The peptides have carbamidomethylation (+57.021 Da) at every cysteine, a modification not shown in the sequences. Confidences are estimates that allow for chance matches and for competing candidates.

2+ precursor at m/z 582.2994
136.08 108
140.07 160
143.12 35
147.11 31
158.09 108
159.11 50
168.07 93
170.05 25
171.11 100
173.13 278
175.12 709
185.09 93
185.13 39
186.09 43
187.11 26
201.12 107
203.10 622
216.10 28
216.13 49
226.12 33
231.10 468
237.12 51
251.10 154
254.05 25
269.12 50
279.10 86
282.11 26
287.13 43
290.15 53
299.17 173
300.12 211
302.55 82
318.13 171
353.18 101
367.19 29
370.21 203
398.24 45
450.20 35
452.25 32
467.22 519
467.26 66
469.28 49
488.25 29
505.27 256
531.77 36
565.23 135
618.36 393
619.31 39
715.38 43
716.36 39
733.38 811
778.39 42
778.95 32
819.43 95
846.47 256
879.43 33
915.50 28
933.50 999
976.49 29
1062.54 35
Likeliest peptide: TESIDLSKDR - high
Modified residues: none; Theoretical neutral mass: 1162.5830 Da; Explained intensity: 66%; Neutral mass: 1162.584 Da
Fragment matches:
175.12	y1 +R
290.15	y2 +D
505.27	y4 +SK
618.36	y5 +L
733.38	y6 +D
367.19	y6++
846.47	y7 +I
933.50	y8 +S
467.26	y8++
1062.54	y9 +E
531.77	y9++
231.10	b2 +TE
318.13	b3 +S
158.09	y1-NH3
488.25	y4-NH3
715.38	y6-H2O
716.36	y6-NH3
915.50	y8-H2O
300.12	b3-H2O
203.10	a2
173.13	internal SI-CO
201.12	internal SI
216.13	internal SK

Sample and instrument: Species of origin: Cajanus cajan. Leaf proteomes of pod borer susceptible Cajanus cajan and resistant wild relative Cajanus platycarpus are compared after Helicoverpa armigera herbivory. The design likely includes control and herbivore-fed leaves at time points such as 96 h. Sample details: material: leaf. Enzyme: trypsin. Instrument = Q Exactive HF.